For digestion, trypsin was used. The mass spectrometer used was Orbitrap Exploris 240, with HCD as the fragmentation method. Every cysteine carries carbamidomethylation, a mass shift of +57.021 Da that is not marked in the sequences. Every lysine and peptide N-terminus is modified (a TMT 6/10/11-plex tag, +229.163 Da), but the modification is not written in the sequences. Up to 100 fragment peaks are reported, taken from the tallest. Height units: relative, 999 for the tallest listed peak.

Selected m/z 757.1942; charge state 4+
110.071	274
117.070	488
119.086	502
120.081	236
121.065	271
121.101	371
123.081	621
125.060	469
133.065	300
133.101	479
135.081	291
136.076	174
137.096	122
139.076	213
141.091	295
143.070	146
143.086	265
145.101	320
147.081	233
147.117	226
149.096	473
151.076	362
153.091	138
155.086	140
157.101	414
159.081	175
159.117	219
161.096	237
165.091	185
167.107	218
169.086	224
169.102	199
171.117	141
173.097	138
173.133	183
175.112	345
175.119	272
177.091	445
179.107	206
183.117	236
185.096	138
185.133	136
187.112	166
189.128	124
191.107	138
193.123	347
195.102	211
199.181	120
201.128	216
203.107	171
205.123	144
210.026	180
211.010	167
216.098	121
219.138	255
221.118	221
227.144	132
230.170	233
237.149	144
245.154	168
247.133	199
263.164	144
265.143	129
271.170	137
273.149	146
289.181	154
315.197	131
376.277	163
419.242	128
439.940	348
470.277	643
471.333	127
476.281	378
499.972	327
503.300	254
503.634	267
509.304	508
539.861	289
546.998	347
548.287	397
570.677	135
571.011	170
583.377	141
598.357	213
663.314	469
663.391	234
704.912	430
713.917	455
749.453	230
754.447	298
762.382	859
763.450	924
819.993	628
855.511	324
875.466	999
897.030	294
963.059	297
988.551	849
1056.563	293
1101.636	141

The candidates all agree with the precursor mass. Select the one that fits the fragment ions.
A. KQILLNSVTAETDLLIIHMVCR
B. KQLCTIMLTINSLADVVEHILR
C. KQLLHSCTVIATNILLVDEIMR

C; KQLLHSCTVIATNILLVDEIMR.

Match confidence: 99%
Annotation:
| m/z | ion |
|---|---|
| 175.119 | y1 +R |
| 419.242 | y3 +IM |
| 548.287 | y4 +E |
| 663.314 | y5 +D |
| 762.382 | y6 +V |
| 875.466 | y7 +L |
| 988.551 | y8 +L |
| 1101.636 | y9 +I |
| 471.333 | b4^2 |
| 539.861 | b5^2 +H |
| 583.377 | b6^2 +S |
| 663.391 | b7^2 +C |
| 713.917 | b8^2 +T |
| 476.281 | b8^3 |
| 763.450 | b9^2 +V |
| 509.304 | b9^3 |
| 819.993 | b10^2 +I |
| 546.998 | b10^3 |
| 855.511 | b11^2 +A |
| 570.677 | b11^3 |
| 963.059 | b13^2 +TN |
| 704.912 | b8-H2O^2 |
| 754.447 | b9-H2O^2 |
| 897.030 | b12-H2O^2 |
| 110.071 | immonium H |
| 230.170 | cleaved tag |
| 571.011 | b11^3 iso1 |